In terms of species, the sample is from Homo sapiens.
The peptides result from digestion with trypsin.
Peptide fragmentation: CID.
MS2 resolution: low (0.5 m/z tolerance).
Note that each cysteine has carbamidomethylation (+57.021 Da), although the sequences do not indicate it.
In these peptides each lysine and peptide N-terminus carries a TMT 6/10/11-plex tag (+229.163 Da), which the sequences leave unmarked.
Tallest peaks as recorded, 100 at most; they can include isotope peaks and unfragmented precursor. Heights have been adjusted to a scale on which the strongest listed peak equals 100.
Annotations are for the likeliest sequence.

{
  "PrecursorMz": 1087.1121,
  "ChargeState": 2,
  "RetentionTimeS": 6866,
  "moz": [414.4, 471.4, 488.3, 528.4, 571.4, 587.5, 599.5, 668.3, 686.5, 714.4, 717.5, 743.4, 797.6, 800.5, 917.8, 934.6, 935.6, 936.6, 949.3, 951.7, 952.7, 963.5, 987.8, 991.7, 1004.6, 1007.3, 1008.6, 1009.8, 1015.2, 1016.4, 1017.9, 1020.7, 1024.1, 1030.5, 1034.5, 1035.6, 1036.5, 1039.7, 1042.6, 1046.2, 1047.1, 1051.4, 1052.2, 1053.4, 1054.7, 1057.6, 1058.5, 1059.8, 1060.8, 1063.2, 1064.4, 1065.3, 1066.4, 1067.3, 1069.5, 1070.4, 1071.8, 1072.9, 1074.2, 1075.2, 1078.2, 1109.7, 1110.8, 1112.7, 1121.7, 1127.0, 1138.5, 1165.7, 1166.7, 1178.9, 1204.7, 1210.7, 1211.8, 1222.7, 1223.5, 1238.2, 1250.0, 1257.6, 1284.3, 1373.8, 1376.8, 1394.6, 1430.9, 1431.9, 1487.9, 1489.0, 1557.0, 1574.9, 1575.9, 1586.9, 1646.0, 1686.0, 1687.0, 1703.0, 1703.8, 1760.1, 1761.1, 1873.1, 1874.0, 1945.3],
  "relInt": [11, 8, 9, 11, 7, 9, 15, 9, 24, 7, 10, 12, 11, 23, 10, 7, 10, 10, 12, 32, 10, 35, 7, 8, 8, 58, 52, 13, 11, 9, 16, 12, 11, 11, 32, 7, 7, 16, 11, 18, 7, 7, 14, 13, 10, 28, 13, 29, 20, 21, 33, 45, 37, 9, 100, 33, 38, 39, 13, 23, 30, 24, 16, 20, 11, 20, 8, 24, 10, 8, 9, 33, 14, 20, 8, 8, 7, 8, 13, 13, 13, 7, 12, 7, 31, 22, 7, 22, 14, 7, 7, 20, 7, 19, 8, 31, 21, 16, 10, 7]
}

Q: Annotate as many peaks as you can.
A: 488.3 = y4, 587.5 = y5 +V, 797.6 = y7 +PL, 951.7 = y9 +PG, 1008.6 = y10 +G, 1109.7 = y11 +T, 1210.7 = y12 +T, 1373.8 = y13 +Y, 1430.9 = y14 +G, 1487.9 = y15 +G, 1574.9 = y16 +S, 1646.0 = y17 +A, 1703.0 = y18 +G, 1760.1 = y19 +G, 1873.1 = y20 +L, 414.4 = b2 +AL, 471.4 = b3 +G, 528.4 = b4 +G, 599.5 = b5 +A, 686.5 = b6 +S, 743.4 = b7 +G, 800.5 = b8 +G, 963.5 = b9 +Y, 1064.4 = b10 +T, 1165.7 = b11 +T, 1222.7 = b12 +G, 1376.8 = b14 +PG, 1586.9 = b16 +PL, 1686.0 = b17 +V, 934.6 = y9-NH3, 991.7 = y10-NH3, 1557.0 = y16-H2O, 668.3 = b6-H2O, 1204.7 = b12-H2O, 571.4 = a5, 935.6 = a9, 1036.5 = a10, 1078.2 = precursor-H2O 2+, 952.7 = y9 isotope, 1009.8 = y10 isotope, 1110.8 = y11 isotope, 1166.7 = b11 isotope, 1211.8 = y12 isotope, 1223.5 = b12 isotope, 1431.9 = y14 isotope, 1489.0 = y15 isotope, 1575.9 = y16 isotope, 1687.0 = b17 isotope, 1703.8 = y18 isotope, 1761.1 = y19 isotope, 1874.0 = y20 isotope

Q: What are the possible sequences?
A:
* ALGGASGGYTTGPGPLVSLLR, 0.99

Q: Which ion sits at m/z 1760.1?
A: The ion observed at m/z 1760.1 is y19. It represents the last 19 residues (GGASGGYTTGPGPLVSLLR), charge 1+.

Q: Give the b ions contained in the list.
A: b2, b3, b4, b5, b6, b7, b8, b9, b10, b11, b12, b14, b16 and b17.

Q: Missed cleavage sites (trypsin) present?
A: No site was missed.